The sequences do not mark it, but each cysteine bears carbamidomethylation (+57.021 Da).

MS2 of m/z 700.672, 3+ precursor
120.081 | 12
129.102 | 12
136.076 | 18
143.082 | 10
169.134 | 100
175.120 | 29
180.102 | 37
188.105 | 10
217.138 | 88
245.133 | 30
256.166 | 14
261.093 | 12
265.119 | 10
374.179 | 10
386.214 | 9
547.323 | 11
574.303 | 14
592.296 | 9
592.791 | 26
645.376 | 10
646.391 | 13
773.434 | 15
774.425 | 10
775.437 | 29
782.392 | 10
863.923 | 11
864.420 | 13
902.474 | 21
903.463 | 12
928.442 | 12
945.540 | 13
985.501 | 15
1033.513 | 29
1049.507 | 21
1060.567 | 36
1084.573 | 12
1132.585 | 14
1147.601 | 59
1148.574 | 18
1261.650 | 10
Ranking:
1) LMEYGNMLVM(+15.99)EQENVKR [0.70]
2) LMEYGNM(+15.99)LVMEQENVKR [0.25]
Same sequence; the site is what is uncertain.
Fragment ions (top candidate): {"imm. Y": 136.076, "y1": 175.120, "a2": 217.138, "b2": 245.133, "b3": 374.179, "y5": 645.376, "y6": 773.434, "y13 2+": 782.392, "y14 2+": 863.923, "y14 2+ isotope": 864.420, "y7": 902.474, "y15 2+": 928.442, "y8": 1049.507, "y9-CH4SO": 1084.573, "y9": 1148.574, "y10": 1261.650}

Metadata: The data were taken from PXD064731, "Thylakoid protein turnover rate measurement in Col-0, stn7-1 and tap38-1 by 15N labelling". The analysed material came from Arabidopsis thaliana. Sample details: strain: Col-0; genotype: wild type; treatment: 15N metabolic labelling. Digestion protease: trypsin. These are HCD spectra acquired on Orbitrap Exploris 240.